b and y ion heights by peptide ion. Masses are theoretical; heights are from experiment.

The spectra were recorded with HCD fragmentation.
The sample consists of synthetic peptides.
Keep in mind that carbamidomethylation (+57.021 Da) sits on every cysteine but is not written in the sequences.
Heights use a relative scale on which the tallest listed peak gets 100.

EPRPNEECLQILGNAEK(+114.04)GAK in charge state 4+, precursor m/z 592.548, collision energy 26
147.113  15 (y1)
275.171  17 (y3)
359.198  7 (y6^2)
416.220  8 (y7^2)
444.730  24 (y8^2)
452.593  8 (y12^3)
501.272  52 (y9^2)
505.936  7 (y13^3)
506.711  8 (b8^2)
517.309  16 (y4)
557.814  47 (y10^2)
563.253  10 (b9^2)
591.965  42 (y15^3)
621.844  41 (y11^2)
627.283  28 (b10^2)
646.352  30 (y5)
678.386  45 (y12^2)
683.825  15 (b11^2)
717.389  29 (y6)
723.342  8 (b6)
758.401  52 (y13^2)
822.922  8 (y14^2)
831.432  32 (y7)
852.385  10 (b7)
888.453  100 (y8)
1001.537  54 (y9)
1114.621  20 (y10)
1125.499  7 (b9)
1242.680  6 (y11)

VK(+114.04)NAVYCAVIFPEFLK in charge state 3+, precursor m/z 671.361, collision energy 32
147.113  9 (y1)
260.197  6 (y2)
313.685  3 (b5^2)
317.184  4 (y5^2)
390.718  3 (y6^2)
395.216  6 (b6^2)
407.265  15 (y3)
475.232  8 (b7^2)
510.750  8 (b8^2)
527.294  18 (b4)
536.308  6 (y4)
560.284  1 (b9^2)
626.362  56 (b5)
633.361  100 (y5)
690.361  5 (b11^2)
780.429  79 (y6)
789.425  29 (b6)
893.513  75 (y7)
949.456  9 (b7)
992.582  29 (y8)
1020.493  36 (b8)
1063.619  21 (y9)
1119.562  14 (b9)
1223.649  4 (y10)
1232.646  2 (b10)

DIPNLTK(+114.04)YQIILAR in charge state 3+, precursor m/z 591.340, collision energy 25
175.119  1 (y1)
229.118  11 (b2)
236.666  1 (y4^2)
246.156  3 (y2)
293.208  1 (y5^2)
357.237  1 (y6^2)
359.240  11 (y3)
438.769  1 (y7^2)
472.324  24 (y4)
553.298  1 (b5)
559.838  2 (y8^2)
585.408  21 (y5)
610.362  4 (y9^2)
666.904  3 (y10^2)
713.467  6 (y6)
723.925  3 (y11^2)
763.932  8 (b12^2)
772.451  100 (y12^2)
876.530  4 (y7)
1219.716  1 (y9)

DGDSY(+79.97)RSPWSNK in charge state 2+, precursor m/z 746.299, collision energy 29
147.113  21 (y1)
261.156  24 (y2)
288.083  6 (b3)
348.188  37 (y3)
559.245  3 (y8^2)
572.708  7 (b9^2)
602.761  48 (y9^2)
616.224  3 (b10^2)
631.320  17 (y5)
660.274  11 (y10^2)
673.246  2 (b11^2)
688.785  100 (y11^2)
718.352  8 (y6)
774.245  12 (b6)
861.277  11 (b7)
958.330  2 (b8)
1117.483  3 (y8)
1144.410  48 (b9)
1204.515  2 (y9)
1231.442  14 (b10)
1345.484  16 (b11)

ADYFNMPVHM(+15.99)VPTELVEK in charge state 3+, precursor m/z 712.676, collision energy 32
147.113  40 (y1)
187.071  40 (b2)
276.155  42 (y2)
350.135  52 (b3)
375.224  20 (y3)
408.229  12 (y7^2)
488.308  21 (y4)
599.810  66 (y10^2)
611.246  3 (b5)
617.350  8 (y5)
649.345  8 (y11^2)
697.871  100 (y12^2)
718.398  8 (y6)
763.391  33 (y13^2)
815.451  91 (y7)
820.413  50 (y14^2)
893.947  45 (y15^2)
914.519  22 (y8)
975.479  17 (y16^2)
1032.992  5 (y17^2)
1061.555  20 (y9)
1198.614  16 (y10)
1394.735  11 (y12)

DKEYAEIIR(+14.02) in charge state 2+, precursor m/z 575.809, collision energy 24
189.135  7 (y1)
244.129  40 (b2)
302.219  6 (y2)
373.172  40 (b3)
415.303  9 (y3)
518.295  49 (y8^2)
536.235  18 (b4)
544.345  21 (y4)
607.272  8 (b5)
615.382  45 (y5)
736.315  5 (b6)
778.446  88 (y6)
849.399  2 (b7)
907.488  100 (y7)
962.483  4 (b8)

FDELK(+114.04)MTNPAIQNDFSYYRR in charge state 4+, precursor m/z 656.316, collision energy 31
175.119  6 (y1)
263.103  16 (b2)
374.187  2 (b5^2)
392.145  11 (b3)
446.227  13 (y6^2)
503.741  2 (y7^2)
505.229  5 (b4)
510.588  21 (y12^3)
560.762  7 (y8^2)
624.791  21 (y9^2)
681.333  50 (y10^2)
706.678  2 (y16^3)
716.852  27 (y11^2)
744.379  3 (y5)
747.367  5 (b5)
765.378  100 (y12^2)
822.400  17 (y13^2)
872.924  13 (y14^2)
878.408  5 (b6)
891.447  7 (y6)
938.444  16 (y15^2)
939.938  2 (b15^2)
979.455  3 (b7)
1059.513  3 (y16^2)
1093.498  2 (b8)

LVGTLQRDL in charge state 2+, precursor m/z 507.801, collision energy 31
213.160  12 (b2)
270.181  2 (b3)
403.230  3 (y3)
442.253  2 (b8^2)
531.289  9 (y4)
644.373  9 (y5)
745.420  6 (y6)
802.442  100 (y7)
883.500  2 (b8)
901.510  12 (y8)

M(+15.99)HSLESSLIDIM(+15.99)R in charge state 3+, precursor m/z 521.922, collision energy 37
175.119  17 (y1)
218.123  2 (y3^2)
285.102  40 (b2)
307.634  3 (b5^2)
322.154  9 (y2)
332.178  2 (y5^2)
372.134  20 (b3)
435.238  32 (y3)
485.218  19 (b4)
550.265  100 (y4)
614.260  38 (b5)
663.349  49 (y5)
701.292  9 (b6)
776.433  6 (y6)
788.324  16 (b7)
863.466  1 (y7)
901.408  7 (b8)

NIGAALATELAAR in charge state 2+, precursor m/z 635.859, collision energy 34
175.119  11 (y1)
228.134  63 (b2)
246.156  5 (y2)
285.156  29 (b3)
317.193  6 (y3)
356.193  12 (b4)
427.230  8 (b5)
430.277  13 (y4)
540.314  2 (b6)
559.320  7 (y5)
660.367  24 (y6)
731.405  46 (y7)
844.489  32 (y8)
915.526  33 (y9)
986.563  13 (y10)
1025.563  2 (b11)
1043.584  100 (y11)

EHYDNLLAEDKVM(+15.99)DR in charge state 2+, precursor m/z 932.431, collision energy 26
175.119  52 (y1)
267.109  84 (b2)
430.172  14 (b3)
545.199  21 (b4)
664.345  39 (y5)
772.326  61 (b6)
779.372  22 (y6)
799.380  80 (y13^2)
867.909  19 (y14^2)
885.410  49 (b7)
908.414  63 (y7)
979.451  100 (y8)
1092.535  64 (y9)
1200.517  15 (b10)
1319.662  39 (y11)